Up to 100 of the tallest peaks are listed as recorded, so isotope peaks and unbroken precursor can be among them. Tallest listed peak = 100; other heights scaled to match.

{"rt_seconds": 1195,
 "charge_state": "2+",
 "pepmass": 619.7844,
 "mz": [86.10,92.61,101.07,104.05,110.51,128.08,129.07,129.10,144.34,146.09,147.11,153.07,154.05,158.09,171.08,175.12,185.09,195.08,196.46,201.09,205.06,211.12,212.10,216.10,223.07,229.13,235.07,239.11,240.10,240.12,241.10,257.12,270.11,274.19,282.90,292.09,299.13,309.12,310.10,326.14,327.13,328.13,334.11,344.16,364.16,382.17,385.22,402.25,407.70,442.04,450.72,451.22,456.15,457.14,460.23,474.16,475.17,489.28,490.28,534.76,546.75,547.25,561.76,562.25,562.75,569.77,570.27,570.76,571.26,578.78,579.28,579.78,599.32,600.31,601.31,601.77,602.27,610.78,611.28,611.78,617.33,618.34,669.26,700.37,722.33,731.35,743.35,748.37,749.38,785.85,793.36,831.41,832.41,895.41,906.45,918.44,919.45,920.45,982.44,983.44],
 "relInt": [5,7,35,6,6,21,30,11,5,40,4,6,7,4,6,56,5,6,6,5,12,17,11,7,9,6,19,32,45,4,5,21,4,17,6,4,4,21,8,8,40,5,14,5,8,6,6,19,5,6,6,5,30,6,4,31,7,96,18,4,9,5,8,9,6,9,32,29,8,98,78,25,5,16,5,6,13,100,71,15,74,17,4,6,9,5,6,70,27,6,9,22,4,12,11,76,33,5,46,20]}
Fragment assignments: 610.78 prec-H2O²⁺ | 489.28 y4 | 918.44 y8-CH4SO | 617.33 y5 | 611.28 prec-H2O²⁺+i | 748.37 y6 | 175.12 y1 | 982.44 y8 | 240.10 b2-NH3 | 327.13 b3-NH3 | 101.07 a1 | 919.45 y8-CH4SO+i | 239.11 b2-H2O | 474.16 b4-NH3 | 749.38 y6+i | 831.41 y7-CH4SO | 257.12 b2 | 983.44 y8+i | 402.25 y3 | 235.07 SM(ox) internal | 490.28 y4+i | 618.34 y5+i | 274.19 y2 | 600.31 y5-NH3 | 611.78 prec-H2O²⁺+2i | 895.41 y7 | 546.75 y9-H2O²⁺ | 326.14 b3-H2O | 475.17 b4-NH3+i | 216.10 QS internal | 104.05 immonium M | 229.13 a2 | 385.22 y3-NH3 | 344.16 b3 | 547.25 y9-H2O²⁺+i | 241.10 b2-NH3+i | 599.32 y5-H2O | 328.13 b3-NH3+i | 731.35 y6-NH3 | 601.31 y5-NH3+i | 920.45 y8-CH4SO+2i | 832.41 y7-CH4SO+i | 158.09 y1-NH3 | 240.12 b2-H2O+i
Potential peptides:
- QQSM(ox)MQSQVR: 99%
Theoretical neutral mass: 1237.5543 Da; Protein: LIM and SH3 domain protein 1 (LASP1, A0A671W8L0); Protein's organism: Sparus aurata; Observed mass: 1237.554 Da

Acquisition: Origin (species): Sparus aurata. Conditions of this sample: material: skin mucus; treatment: hypoxia. The enzyme used for digestion was trypsin. Mass spectrometer used: Q Exactive.